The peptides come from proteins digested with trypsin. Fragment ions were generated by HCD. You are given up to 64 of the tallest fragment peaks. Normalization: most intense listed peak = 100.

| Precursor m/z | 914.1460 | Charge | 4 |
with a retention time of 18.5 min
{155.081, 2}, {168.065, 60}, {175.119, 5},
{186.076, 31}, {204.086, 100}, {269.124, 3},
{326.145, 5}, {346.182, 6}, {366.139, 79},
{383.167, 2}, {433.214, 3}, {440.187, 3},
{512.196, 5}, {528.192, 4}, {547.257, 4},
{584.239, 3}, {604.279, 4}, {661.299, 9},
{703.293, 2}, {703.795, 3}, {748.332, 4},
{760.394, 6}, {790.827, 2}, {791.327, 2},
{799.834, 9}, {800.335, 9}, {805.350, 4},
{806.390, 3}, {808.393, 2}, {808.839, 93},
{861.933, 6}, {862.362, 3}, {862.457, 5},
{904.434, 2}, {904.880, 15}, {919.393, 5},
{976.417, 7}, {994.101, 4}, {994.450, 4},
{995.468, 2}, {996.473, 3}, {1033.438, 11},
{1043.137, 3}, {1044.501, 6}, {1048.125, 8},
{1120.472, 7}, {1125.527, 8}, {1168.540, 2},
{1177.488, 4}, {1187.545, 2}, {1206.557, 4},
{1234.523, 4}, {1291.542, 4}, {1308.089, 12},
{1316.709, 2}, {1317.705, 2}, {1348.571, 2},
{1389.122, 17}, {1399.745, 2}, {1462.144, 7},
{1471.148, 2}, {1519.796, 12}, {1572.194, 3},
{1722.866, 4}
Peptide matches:
- RLWDSSQKEAGGSGGNNGSR carrying about 1591 Da of N-glycan of unsettled composition: high
Fragment assignments:
ox HexNAc-2H2O 168.065
y1 175.119
ox HexNAc-H2O 186.076
ox HexNAc 204.086
ox HexHexNAc 366.139
y4 433.214
ox HexHexNAcFuc 512.196
ox Hex2HexNAc 528.192
y5 547.257
y6 604.279
y7 661.299
y8 748.332
y9 805.350
Y1+Fuc(2+) 1206.557
Y2+Fuc(2+) 1308.089